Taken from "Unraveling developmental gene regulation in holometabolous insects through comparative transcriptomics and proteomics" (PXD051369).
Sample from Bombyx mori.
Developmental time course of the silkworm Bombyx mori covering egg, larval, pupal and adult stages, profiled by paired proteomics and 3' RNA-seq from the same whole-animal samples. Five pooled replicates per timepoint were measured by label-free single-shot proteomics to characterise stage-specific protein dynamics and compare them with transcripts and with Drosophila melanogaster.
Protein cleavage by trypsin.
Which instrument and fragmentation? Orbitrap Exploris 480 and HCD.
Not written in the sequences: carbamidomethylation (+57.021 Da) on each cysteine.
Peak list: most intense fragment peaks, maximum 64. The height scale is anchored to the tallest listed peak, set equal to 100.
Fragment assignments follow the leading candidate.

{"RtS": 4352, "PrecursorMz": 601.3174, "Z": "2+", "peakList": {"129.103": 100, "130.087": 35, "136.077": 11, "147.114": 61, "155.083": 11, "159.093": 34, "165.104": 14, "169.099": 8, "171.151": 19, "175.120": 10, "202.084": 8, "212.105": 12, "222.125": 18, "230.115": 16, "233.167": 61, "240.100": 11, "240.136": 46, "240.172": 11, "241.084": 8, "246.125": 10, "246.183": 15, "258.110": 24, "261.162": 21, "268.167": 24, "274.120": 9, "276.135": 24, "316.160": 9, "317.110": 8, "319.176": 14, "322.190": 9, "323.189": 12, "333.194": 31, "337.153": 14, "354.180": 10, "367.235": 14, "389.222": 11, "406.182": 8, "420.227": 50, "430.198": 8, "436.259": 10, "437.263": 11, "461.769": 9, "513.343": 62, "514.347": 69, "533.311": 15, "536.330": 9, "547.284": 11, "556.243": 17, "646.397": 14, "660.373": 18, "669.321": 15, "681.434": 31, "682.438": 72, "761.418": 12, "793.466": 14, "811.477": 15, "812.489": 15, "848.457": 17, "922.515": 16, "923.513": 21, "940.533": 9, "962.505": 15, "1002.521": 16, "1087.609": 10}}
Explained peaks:
- y1-18, 129.103
- y1-17, 130.087
- y1, 147.114
- Imm-W, 159.093
- b2-18, 222.125
- b2, 240.136
- int. NSD, 317.110
- y2, 333.194
- b3-17, 337.153
- b3, 354.180
- y3, 420.227
- int. NSDL, 430.198
- y4, 533.311
- b5, 556.243
- y5, 646.397
- b6, 669.321
- y6, 761.418
- y7, 848.457
- y8, 962.505
Sequence: [Glu->pyro-Glu]-EKNSDLISWK, probability 0.70 or something unlisted, probability 0.30